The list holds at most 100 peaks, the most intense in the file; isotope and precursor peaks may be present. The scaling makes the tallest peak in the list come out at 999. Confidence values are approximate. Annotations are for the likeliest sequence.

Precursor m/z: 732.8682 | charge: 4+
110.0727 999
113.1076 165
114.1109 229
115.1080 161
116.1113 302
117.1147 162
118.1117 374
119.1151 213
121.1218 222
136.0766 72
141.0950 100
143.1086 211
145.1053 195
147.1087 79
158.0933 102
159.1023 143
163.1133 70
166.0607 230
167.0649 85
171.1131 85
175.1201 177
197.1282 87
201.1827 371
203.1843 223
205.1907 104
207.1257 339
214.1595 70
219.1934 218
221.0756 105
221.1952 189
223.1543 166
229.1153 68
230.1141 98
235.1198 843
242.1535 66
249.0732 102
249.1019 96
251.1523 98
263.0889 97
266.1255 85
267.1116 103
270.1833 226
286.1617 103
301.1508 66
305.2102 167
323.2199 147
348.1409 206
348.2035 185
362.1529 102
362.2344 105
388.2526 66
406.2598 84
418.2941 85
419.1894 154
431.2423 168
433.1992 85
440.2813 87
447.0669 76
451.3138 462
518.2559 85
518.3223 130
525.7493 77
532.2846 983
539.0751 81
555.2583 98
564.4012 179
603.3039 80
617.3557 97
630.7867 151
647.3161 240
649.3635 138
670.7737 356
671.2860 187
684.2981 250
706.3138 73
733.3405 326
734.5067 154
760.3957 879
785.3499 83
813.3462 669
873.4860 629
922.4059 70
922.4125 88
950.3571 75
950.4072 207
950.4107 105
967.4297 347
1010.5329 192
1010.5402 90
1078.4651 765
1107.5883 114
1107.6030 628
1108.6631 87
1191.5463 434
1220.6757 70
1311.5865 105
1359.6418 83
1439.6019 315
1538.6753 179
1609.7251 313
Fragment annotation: imm H (110.0727), tag reporter (113.1076), tag reporter (114.1109), tag reporter (115.1080), tag reporter (116.1113), tag reporter (117.1147), tag reporter (118.1117), tag reporter (119.1151), tag reporter (121.1218), y(1)-NH3 (158.0933), VA internal (171.1131), y(1) (175.1201), PH-CO internal (207.1257), HI-CO internal (223.1543), TGA internal (230.1141), PH internal (235.1198), C(mmts)V internal (249.0732), HI internal (251.1523), LC(mmts) internal (263.0889), HQ internal (266.1255), EH internal (267.1116), VVA internal (270.1833), TGAA internal (301.1508), C(mmts)VV internal (348.1409), LPH internal (348.2035), b(1) (406.2598), y(5) (431.2423), y(6) (532.2846), b(2) (555.2583), y(7) (647.3161), b(8)++ (670.7737), b(3) (684.2981), y(8) (760.3957), a(4) (785.3499), b(4) (813.3462), y(9) (873.4860), a(5) (922.4059), b(5) (950.4072), y(10) (1010.5402), b(6) (1078.4651), y(11) (1107.5883), b(7) (1191.5463), y(12) (1220.6757), b(9) (1439.6019), b(10) (1538.6753), b(11) (1609.7251)
Shortlist:
1. (itraq8)-TC(mmts)EEHQLC(mmts)VVAVLPHILDTGAAGR | 99%
Chemical formula: C117[13C]7H206N35[15N]O37S4; Explained intensity: 62%; Protein match: Protein disulfide-isomerase A6 (PDIA6, Q15084); Position in protein: 290-313; Organism: Homo sapiens; Measured neutral mass: 2927.444 Da; Residues whose order the peaks leave open: G20-G23

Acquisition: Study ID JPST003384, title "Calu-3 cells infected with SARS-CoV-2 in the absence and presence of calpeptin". The specimen is from Homo sapiens. Conditions of this sample: strain: Calu-3; material: cells. Proteolysis: trypsin. The instrument used was TripleTOF 5600.